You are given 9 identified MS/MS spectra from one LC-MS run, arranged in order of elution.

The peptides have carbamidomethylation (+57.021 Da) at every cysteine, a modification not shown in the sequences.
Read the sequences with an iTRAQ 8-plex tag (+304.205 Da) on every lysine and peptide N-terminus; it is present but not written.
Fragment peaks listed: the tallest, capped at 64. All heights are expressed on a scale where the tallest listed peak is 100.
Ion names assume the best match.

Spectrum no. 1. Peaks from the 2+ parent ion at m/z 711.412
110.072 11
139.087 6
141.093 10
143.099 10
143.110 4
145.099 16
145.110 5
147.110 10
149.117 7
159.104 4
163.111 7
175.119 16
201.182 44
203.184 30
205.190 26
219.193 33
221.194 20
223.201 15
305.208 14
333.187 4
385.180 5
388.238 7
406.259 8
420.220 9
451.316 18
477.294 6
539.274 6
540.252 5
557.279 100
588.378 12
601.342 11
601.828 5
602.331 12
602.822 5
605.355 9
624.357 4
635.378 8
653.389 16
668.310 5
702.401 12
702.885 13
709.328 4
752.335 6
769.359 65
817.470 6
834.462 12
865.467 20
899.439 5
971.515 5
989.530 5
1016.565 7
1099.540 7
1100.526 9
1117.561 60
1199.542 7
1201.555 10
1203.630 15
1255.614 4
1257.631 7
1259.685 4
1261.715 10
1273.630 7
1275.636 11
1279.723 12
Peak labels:
110.072	imm(H)
406.259	b1
451.316	y1
477.294	b2
588.378	y2
605.355	b3
702.401	prec-H2O++
817.470	y4
834.462	b5
971.515	b6
1016.565	y6
Ranked matches:
* TAQTQHK, 0.90
Modified residues: only the fixed ones; Theoretical neutral mass: 1420.8248 Da; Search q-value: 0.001

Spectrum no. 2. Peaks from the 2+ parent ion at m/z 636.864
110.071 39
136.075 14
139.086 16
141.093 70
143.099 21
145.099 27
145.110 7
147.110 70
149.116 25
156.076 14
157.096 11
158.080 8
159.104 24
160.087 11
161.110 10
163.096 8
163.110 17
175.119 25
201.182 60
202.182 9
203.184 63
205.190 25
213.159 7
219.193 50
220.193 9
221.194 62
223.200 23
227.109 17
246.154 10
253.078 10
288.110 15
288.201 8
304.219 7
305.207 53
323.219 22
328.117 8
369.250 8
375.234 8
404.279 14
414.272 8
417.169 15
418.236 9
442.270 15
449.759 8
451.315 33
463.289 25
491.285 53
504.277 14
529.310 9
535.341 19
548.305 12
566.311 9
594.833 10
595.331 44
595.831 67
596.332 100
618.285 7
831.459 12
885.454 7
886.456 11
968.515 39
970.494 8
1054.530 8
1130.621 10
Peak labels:
110.071	imm(H)
175.119	y1
375.234	y3
414.272	a1
442.270	b1
504.277	y4
831.459	y7
Ranked matches:
* HVLDEISR, 0.90
Modified residues: only the fixed ones; Theoretical neutral mass: 1271.7141 Da; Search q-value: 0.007

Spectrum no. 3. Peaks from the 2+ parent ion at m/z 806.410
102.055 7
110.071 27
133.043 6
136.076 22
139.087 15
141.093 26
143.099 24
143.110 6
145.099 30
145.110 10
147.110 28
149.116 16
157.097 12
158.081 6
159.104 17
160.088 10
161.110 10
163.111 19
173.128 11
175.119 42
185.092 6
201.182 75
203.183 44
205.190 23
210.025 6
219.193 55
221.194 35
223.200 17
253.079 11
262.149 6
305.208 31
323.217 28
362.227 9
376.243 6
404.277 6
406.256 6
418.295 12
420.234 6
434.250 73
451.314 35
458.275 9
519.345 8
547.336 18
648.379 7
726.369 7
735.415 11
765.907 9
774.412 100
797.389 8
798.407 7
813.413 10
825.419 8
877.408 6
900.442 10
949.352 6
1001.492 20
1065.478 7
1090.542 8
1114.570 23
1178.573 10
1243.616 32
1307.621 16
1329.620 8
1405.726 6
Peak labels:
102.055	imm(E)
175.119	y1
262.149	y2
406.256	a1
434.250	b1
519.345	a2
547.336	b2
648.379	b3
735.415	b4
774.412	prec-CH4SO++
797.389	prec-H2O++
877.408	y7
900.442	y8-CH4SO
1065.478	y9
1090.542	b7
1114.570	y10-CH4SO
1178.573	y10
Ranked matches:
* EITSPEELM[+15.9949]SR, 0.99
Modified residues: oxidation on M9; Theoretical neutral mass: 1610.8128 Da; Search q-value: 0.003

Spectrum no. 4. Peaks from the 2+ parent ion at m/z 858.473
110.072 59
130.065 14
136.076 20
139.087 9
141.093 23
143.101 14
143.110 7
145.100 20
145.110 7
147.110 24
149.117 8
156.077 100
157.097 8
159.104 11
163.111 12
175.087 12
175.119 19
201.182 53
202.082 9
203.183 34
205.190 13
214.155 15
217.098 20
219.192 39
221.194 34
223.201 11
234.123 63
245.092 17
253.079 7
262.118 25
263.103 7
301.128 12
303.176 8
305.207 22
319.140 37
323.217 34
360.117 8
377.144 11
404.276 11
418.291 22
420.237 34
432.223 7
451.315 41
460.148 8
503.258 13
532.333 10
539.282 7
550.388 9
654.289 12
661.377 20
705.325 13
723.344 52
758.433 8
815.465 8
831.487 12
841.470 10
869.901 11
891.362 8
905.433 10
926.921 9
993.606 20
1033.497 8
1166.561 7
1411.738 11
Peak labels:
420.237	b1
451.315	y1
550.388	y2
705.325	b4-H2O
723.344	b4
993.606	y6
1166.561	b8
Ranked matches:
* DTSDPFAQVK, 0.90
Modified residues: only the fixed ones; Theoretical neutral mass: 1714.9351 Da; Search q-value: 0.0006

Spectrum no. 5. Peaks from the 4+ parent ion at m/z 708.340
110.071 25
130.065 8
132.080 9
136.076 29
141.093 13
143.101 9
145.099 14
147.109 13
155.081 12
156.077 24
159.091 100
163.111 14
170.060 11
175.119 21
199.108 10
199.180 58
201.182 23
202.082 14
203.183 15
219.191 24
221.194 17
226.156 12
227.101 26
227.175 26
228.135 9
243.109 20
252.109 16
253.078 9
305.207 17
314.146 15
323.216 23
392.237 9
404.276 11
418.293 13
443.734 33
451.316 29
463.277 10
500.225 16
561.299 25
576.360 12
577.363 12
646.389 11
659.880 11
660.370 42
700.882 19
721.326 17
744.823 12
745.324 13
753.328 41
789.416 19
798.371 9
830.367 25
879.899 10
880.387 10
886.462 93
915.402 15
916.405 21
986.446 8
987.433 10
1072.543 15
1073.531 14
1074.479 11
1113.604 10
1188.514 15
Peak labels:
110.071	imm(H)
159.091	imm(W)
175.119	y1
443.734	y8++
561.299	y5
660.370	y6
744.823	b11-NH3++
745.324	b11-NH3++ iso1
753.328	b11++
789.416	y7
830.367	b13++
879.899	b14++
886.462	y8
1072.543	y9
Ranked matches:
* NHNTM[+15.9949]GTADQDPGVWPEVGEISR, 0.90
Modified residues: oxidation on M5; Theoretical neutral mass: 2829.3295 Da; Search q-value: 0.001

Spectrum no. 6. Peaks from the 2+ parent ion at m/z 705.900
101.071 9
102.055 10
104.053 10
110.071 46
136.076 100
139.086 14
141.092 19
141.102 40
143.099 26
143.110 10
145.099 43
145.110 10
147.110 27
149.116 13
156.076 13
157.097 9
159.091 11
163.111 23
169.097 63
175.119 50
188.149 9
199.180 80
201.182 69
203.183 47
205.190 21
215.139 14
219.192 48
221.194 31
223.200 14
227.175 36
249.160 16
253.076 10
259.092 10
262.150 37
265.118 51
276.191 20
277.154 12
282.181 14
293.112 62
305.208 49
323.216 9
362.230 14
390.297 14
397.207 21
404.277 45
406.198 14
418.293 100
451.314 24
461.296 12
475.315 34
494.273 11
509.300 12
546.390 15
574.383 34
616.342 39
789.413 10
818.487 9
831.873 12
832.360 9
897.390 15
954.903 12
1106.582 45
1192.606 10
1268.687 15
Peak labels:
102.055	imm(E)
175.119	y1
262.150	y2
362.230	b1
509.300	b2
789.413	y7
Ranked matches:
* GFLGLEVESR, 0.90
Modified residues: only the fixed ones; Theoretical neutral mass: 1409.7821 Da; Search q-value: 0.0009

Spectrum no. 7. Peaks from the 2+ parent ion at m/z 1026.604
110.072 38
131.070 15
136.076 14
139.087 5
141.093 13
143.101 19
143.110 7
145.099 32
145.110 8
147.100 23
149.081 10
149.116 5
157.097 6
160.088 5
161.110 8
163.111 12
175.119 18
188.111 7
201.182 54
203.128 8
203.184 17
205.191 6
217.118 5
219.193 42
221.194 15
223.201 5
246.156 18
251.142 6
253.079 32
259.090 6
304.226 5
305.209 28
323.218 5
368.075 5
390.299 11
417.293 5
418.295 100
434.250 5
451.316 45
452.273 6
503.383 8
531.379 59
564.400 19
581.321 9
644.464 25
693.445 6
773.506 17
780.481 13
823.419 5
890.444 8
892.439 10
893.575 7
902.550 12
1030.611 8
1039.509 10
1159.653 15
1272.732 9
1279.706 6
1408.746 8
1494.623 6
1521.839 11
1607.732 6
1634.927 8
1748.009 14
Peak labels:
390.299	a1
418.295	b1
451.316	y1
503.383	a2
531.379	b2
564.400	y2
644.464	b3
693.445	y3
773.506	b4
780.481	y4
893.575	y5
902.550	b5
1030.611	b6
1159.653	b7
1272.732	b8
1279.706	y8
1408.746	y9
1521.839	y10
1634.927	y11
Ranked matches:
* LIIEEQELSELK, 0.99
Modified residues: only the fixed ones; Theoretical neutral mass: 2051.1975 Da; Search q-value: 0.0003

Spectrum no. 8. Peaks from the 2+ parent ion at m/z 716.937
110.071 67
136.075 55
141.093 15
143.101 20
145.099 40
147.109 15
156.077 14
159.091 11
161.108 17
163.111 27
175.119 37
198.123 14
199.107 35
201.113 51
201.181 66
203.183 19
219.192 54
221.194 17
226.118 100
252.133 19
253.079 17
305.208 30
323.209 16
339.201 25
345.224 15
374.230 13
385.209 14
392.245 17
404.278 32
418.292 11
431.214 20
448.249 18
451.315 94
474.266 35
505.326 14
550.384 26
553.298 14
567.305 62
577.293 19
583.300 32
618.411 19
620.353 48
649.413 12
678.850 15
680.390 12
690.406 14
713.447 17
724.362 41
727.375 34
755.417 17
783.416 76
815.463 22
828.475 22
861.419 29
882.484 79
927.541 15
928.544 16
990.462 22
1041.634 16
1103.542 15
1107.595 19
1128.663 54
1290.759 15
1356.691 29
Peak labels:
175.119	y1
345.224	y3
392.245	b1
474.266	y4
505.326	b2
618.411	b3
815.463	y7
928.544	y8
1041.634	y9
Ranked matches:
* SLIIIDELGR, 0.90
Modified residues: only the fixed ones; Theoretical neutral mass: 1431.8604 Da; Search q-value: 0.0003
Probable second peptide in the scan: VSEYVPQIVDYVK/3 at m/z 716.41, with y1 451.315, y2 550.384, b3 620.353, y3 713.447, b4 783.416, y4 828.475, b5 882.484, y5 927.541, b7 1107.595

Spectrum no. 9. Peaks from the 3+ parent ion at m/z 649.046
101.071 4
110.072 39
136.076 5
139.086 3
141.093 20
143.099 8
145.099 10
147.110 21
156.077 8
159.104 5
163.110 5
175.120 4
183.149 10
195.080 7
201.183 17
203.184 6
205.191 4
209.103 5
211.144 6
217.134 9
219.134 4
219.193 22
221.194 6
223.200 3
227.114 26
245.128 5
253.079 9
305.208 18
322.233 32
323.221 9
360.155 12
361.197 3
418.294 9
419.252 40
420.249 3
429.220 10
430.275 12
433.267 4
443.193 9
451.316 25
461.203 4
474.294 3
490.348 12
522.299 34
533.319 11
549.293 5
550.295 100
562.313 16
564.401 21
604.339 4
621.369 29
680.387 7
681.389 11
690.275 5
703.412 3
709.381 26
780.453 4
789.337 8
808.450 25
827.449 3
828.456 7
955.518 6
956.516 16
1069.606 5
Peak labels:
433.267	b2
451.316	y1
562.313	b3
564.401	y2
681.389	a4
709.381	b4
780.453	a5
808.450	b5
Ranked matches:
* GAEFVPFDTLLK, 0.90
Modified residues: only the fixed ones; Theoretical neutral mass: 1944.1182 Da; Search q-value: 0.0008

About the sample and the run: organism=Penaeus vannamei. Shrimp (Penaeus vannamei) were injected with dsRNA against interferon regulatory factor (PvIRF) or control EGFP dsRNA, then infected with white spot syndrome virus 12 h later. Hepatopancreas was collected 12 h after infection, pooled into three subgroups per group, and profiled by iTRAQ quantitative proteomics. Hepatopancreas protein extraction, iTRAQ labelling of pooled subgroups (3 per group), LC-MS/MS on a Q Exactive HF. Experimental condition: material: hepatopancreas; treatment: white spot syndrome virus infection; time: 12 h post infection. Enzymatic digestion was performed using trypsin. The mass spectrometer was Q Exactive HF.